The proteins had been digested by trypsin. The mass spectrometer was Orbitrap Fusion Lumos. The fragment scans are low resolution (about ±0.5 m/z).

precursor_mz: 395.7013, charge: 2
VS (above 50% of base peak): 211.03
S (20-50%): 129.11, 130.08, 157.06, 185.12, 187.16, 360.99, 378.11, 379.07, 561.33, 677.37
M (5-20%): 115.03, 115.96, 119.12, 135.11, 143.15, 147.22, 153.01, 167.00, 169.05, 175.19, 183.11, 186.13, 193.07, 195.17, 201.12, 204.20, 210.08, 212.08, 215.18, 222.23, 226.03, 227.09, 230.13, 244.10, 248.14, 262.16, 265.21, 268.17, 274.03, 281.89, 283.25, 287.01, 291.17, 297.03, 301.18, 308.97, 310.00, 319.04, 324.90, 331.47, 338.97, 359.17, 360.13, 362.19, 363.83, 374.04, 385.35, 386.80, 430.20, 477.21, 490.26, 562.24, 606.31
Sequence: LAEDASGK
Match confidence: confident
PTMs: none
Formula: C32H55N9O14
Calculated mass: 789.3868 Da
Intensity explained: 25%
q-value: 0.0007
Annotated peaks: y1 at 147.22 | y2 at 204.20 | y3 at 291.17 | y5 at 477.21 | y6 at 606.31 | y7 at 677.37 | b2 at 185.12 | y1-H2O at 129.11 | y2-NH3 at 187.16 | a2 at 157.06 | parent-H2O++ at 386.80